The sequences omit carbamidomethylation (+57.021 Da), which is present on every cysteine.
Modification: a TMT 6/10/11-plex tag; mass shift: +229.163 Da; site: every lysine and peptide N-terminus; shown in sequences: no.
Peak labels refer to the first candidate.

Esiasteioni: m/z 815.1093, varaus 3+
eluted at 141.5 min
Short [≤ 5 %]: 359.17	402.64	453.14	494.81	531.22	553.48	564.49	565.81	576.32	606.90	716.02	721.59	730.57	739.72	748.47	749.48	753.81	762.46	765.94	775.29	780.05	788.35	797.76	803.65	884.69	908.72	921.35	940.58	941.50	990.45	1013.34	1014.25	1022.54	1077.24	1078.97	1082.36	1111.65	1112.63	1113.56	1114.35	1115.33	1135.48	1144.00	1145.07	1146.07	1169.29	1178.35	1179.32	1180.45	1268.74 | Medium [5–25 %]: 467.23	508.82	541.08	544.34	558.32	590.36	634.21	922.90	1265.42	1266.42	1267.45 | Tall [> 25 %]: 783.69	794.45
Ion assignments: 467.23 is b4++
Proposed peptides: {"EKSEM(ox)VPSCPFIYIIR": "90%"}
Formula: C105[13C]8H181N23[15N]2O30S2; Monoisotopic mass: 2442.3057 Da; Error: +0.2 ppm; Intensity explained: 3%; Cleavages seen: 1 of 15; Species: Homo sapiens; Stretches of unproven order: E1-E4, M5-R16

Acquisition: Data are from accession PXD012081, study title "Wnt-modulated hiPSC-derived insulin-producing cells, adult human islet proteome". The sample was sourced from Homo sapiens. Experimental condition: run type: fraction series; material: hiPSC-derived pancreatic endocrine cells and adult pancreatic islets (mixed in TMT pool); extract: basic pH reversed-phase peptide fraction. Proteolytic enzyme: trypsin. The instrument was Orbitrap Fusion, and the fragmentation method was CID. MS2 resolution: low (0.5 m/z tolerance).